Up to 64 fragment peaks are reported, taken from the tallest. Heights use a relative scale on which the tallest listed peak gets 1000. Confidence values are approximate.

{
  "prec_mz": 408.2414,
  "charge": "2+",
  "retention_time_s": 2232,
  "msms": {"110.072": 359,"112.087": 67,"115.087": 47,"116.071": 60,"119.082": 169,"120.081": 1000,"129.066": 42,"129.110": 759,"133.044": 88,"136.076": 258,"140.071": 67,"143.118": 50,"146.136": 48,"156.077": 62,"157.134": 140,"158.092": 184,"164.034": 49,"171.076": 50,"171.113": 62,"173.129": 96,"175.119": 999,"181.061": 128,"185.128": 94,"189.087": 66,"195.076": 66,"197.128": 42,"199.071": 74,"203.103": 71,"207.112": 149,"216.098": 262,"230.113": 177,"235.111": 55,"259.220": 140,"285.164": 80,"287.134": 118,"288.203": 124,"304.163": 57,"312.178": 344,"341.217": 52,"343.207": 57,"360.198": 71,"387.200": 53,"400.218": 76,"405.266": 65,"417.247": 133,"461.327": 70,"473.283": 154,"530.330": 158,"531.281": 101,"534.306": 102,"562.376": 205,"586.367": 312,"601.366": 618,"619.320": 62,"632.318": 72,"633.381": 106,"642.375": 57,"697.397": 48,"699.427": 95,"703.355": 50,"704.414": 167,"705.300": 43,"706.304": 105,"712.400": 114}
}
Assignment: AGTLQLGR - 0.55
Precursor neutral mass: 814.468 Da
Identified fragments: 175.119 y1 | 473.283 y4 | 586.367 y5 | 129.066 b2 | 230.113 b3 | 158.092 y1-NH3 | 112.087 imm R-NH3

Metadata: The sample comes from Homo sapiens. Conditions of this sample: material: brain tissue, entorhinal cortex; clinical group: Alzheimer's disease (Braak stage III-IV); extract: NAS-d3 chemical acetylation, unenriched peptides (global proteome and acetylome). The proteins were cleaved with trypsin. Acquisition details: instrument Q Exactive HF, fragmentation HCD.